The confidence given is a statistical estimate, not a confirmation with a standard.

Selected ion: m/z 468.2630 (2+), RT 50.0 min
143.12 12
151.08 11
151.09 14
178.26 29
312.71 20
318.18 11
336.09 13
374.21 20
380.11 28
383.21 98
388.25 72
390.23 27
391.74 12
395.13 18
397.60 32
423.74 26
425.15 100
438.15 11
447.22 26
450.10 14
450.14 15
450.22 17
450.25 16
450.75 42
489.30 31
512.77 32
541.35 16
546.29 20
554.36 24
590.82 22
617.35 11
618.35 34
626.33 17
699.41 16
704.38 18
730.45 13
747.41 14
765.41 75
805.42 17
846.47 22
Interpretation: GIFEVKATA (high, 99%)
Elemental formula: C43H70N10O13 | Theoretical neutral mass: 934.5124 Da | Mass error: -1.0 ppm | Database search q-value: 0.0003
Fragment ions:
143.12 12 a2
151.08 11 ?
151.09 14 ?
178.26 29 ?
312.71 20 ?
318.18 11 b3
336.09 13 ?
374.21 20 y7-18^2
380.11 28 ?
383.21 98 y7^2
388.25 72 ?
390.23 27 y4
391.74 12 ?
395.13 18 ?
397.60 32 ?
423.74 26 b8^2
425.15 100 ?
438.15 11 ?
447.22 26 b4
450.10 14 ?
450.14 15 ?
450.22 17 ?
450.25 16 ?
450.75 42 ?
489.30 31 y5
512.77 32 ?
541.35 16 ?
546.29 20 b5
554.36 24 ?
590.82 22 ?
617.35 11 ?
618.35 34 y6
626.33 17 ?
699.41 16 ?
704.38 18 ?
730.45 13 ?
747.41 14 y7-18
765.41 75 y7
805.42 17 ?
846.47 22 b8

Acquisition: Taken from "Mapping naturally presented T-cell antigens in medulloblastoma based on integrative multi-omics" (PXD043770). The sample was sourced from Homo sapiens. The peptides were not produced by a protease digestion step. Precursors were fragmented using CID; instrument: Orbitrap Fusion Lumos.